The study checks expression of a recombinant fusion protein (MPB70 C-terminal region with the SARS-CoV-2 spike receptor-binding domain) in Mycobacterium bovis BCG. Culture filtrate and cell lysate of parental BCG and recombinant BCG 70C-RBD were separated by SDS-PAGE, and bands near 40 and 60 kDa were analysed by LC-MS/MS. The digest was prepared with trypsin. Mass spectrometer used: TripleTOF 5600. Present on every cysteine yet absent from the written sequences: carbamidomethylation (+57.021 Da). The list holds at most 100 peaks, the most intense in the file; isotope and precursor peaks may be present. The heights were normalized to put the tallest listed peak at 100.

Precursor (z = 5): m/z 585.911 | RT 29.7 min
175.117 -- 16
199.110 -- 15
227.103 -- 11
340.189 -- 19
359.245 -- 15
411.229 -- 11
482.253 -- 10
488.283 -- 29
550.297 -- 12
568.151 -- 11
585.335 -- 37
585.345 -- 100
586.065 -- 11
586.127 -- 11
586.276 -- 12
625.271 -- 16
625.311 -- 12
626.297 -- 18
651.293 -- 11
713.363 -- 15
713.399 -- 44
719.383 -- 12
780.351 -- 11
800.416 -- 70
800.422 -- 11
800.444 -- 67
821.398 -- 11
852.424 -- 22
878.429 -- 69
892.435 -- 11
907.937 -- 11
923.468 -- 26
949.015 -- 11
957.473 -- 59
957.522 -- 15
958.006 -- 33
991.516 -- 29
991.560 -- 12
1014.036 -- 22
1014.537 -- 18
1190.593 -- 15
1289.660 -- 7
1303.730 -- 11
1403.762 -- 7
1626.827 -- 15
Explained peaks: y1 +R at 175.117, y3 +LA at 359.245, y4 +E at 488.283, y7 +GAP at 713.399, y8 +S at 800.422, b8 at 821.398, b9 +G at 878.429, b10 +I at 991.516, b13 +AGA at 1190.593, b14 +V at 1289.660, b17 +LHS at 1626.827, b20++ +TAD at 957.473, b21++ +L at 1014.036, int PE-CO at 199.110, int PE at 227.103, int PEL at 340.189, int PHFDAG at 625.271, int PGPHFD at 651.293, b21++ iso1 at 1014.537
Likeliest peptide: VPGPHFDAGIAGAVLHSTADLVSGAPELAR
Est. probability: 90%
Elemental formula: C130H205N37O40
Calculated monoisotopic mass: 2924.5145 Da
Share of listed intensity explained: 43%
Backbone bonds with an ion: 13 of 29
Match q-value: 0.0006
Precursor neutral mass: 2924.519 Da